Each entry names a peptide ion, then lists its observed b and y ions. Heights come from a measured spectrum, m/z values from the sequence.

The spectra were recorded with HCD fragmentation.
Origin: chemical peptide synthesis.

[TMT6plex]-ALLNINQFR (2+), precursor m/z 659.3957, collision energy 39
(175.119; 840) "y1";
(301.207; 1000) "b1";
(322.187; 140) "y2";
(414.291; 790) "b2";
(450.246; 90) "y3";
(527.375; 480) "b3";
(564.289; 120) "y4";
(641.418; 990) "b4";
(677.373; 100) "y5";
(754.502; 240) "b5";
(791.416; 200) "y6";
(868.545; 200) "b6";
(904.500; 230) "y7";
(996.604; 110) "b7";
(1017.584; 280) "y8";
(1143.672; 80) "b8"

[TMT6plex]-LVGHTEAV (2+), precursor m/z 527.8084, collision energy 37
(118.086; 88) "y1";
(189.123; 137) "y2";
(318.705; 1000) "b4(2+)";
(343.254; 188) "b1";
(369.229; 825) "b5(2+)";
(433.750; 650) "b6(2+)";
(442.323; 213) "b2";
(469.269; 325) "b7(2+)";
(499.344; 987) "b3";
(636.403; 312) "b4";
(737.451; 50) "b5";
(866.493; 12) "b6"

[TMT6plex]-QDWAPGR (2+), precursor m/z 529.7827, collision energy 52
(175.119; 580) "y1";
(232.140; 40) "y2";
(329.193; 330) "y3";
(358.229; 250) "b1";
(400.230; 110) "y4";
(473.256; 1000) "b2";
(586.310; 220) "y5";
(659.335; 90) "b3";
(730.372; 20) "b4"

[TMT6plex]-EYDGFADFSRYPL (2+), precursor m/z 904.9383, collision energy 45
(229.155; 1000) "y2";
(359.213; 860) "b1";
(392.218; 100) "y3";
(522.276; 230) "b2";
(548.319; 80) "y4";
(635.351; 50) "y5";
(637.303; 780) "b3";
(694.325; 620) "b4";
(782.420; 280) "y6";
(841.393; 350) "b5";
(897.446; 30) "y7";
(912.430; 120) "b6";
(1027.457; 400) "b7";
(1172.573; 90) "y10";
(1174.525; 20) "b8";
(1287.600; 20) "y11"

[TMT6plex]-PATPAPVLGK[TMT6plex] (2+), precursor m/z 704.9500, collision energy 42
(327.223; 50) "b1";
(371.755; 30) "y5(2+)";
(376.276; 300) "y1";
(398.260; 1000) "b2";
(433.297; 650) "y2";
(499.308; 810) "b3";
(546.381; 510) "y3";
(596.361; 20) "b4";
(645.450; 70) "y4";
(667.398; 330) "b5";
(742.502; 790) "y5";
(813.540; 120) "y6";
(863.519; 70) "b7";
(910.592; 460) "y7";
(976.603; 40) "b8";
(1011.640; 60) "y8";
(1033.624; 20) "b9"

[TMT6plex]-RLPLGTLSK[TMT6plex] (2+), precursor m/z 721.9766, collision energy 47
(376.276; 360) "y1";
(386.271; 1000) "b1";
(463.308; 310) "y2";
(499.355; 70) "b2";
(576.392; 140) "y3";
(677.440; 50) "y4";
(734.461; 170) "y5";
(766.514; 30) "b5";
(847.545; 50) "y6";
(867.561; 40) "b6";
(944.598; 170) "y7";
(1067.677; 40) "b8"

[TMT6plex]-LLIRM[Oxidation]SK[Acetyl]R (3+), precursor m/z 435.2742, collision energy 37
(175.119; 350) "y1";
(343.254; 520) "b1";
(345.224; 270) "y2";
(363.265; 180) "b4(2+)";
(432.257; 330) "y3";
(456.338; 1000) "b2";
(569.422; 250) "b3";
(579.292; 40) "y4"

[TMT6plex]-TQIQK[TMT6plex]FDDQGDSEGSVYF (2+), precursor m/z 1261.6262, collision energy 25
(331.218; 20) "b1";
(459.276; 20) "b2";
(572.361; 40) "b3";
(700.419; 40) "b4";
(781.933; 30) "b9(2+)";
(788.346; 80) "y7";
(810.443; 20) "b10(2+)";
(867.957; 530) "b11(2+)";
(911.473; 60) "b12(2+)";
(975.994; 340) "b13(2+)";
(1004.505; 130) "b14(2+)";
(1048.021; 310) "b15(2+)";
(1057.677; 40) "b5";
(1097.555; 1000) "b16(2+)";
(1179.087; 930) "b17(2+)";
(1203.480; 70) "y11";
(1204.745; 30) "b6";
(1319.772; 170) "b7";
(1434.799; 190) "b8";
(1562.858; 20) "b9";
(1734.906; 50) "b11"

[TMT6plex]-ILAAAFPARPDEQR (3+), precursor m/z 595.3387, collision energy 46
(175.119; 640) "y1";
(303.178; 660) "y2";
(322.654; 10) "y5(2+)";
(343.254; 580) "b1";
(400.704; 10) "y6(2+)";
(432.220; 450) "y3";
(456.338; 530) "b2";
(484.749; 50) "y8(2+)";
(527.375; 960) "b3";
(547.247; 50) "y4";
(558.283; 20) "y9(2+)";
(570.858; 10) "b9(2+)";
(593.802; 10) "y10(2+)";
(598.413; 1000) "b4";
(629.320; 20) "y11(2+)";
(644.300; 340) "y5";
(664.839; 20) "y12(2+)";
(669.450; 460) "b5";
(676.898; 70) "b11(2+)";
(721.381; 30) "y13(2+)";
(816.518; 70) "b6";
(968.491; 20) "y8"

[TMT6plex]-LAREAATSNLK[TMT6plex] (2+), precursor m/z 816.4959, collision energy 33
(343.254; 140) "b1";
(376.276; 1000) "y1";
(414.291; 80) "b2";
(489.360; 210) "y2";
(570.393; 170) "b3";
(572.320; 110) "b9(2+)";
(603.403; 130) "y3";
(609.854; 90) "y9(2+)";
(628.862; 70) "b10(2+)";
(645.372; 90) "y10(2+)";
(690.435; 210) "y4";
(699.435; 210) "b4";
(791.482; 210) "y5";
(841.509; 120) "b6";
(862.520; 120) "y6";
(933.557; 360) "y7";
(942.557; 80) "b7";
(1062.599; 220) "y8";
(1143.632; 170) "b9";
(1256.716; 290) "b10"

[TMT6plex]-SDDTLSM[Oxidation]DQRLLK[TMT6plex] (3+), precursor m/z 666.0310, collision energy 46
(317.202; 150) "b1";
(376.276; 850) "y1";
(379.776; 70) "y4(2+)";
(432.229; 380) "b2";
(443.805; 1000) "y5(2+)";
(489.360; 500) "y2";
(501.319; 120) "y6(2+)";
(547.256; 880) "b3";
(602.444; 320) "y3";
(648.304; 450) "b4";
(761.388; 170) "b5";
(848.420; 100) "b6";
(886.604; 40) "y5"

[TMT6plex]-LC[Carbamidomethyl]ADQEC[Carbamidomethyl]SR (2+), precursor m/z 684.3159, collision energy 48
(175.119; 970) "y1";
(262.151; 280) "y2";
(343.254; 600) "b1";
(422.182; 480) "y3";
(503.285; 700) "b2";
(551.224; 90) "y4";
(574.322; 300) "b3";
(679.283; 910) "y5";
(689.349; 1000) "b4";
(794.310; 80) "y6";
(817.408; 270) "b5";
(865.347; 90) "y7";
(946.450; 80) "b6";
(1025.378; 110) "y8"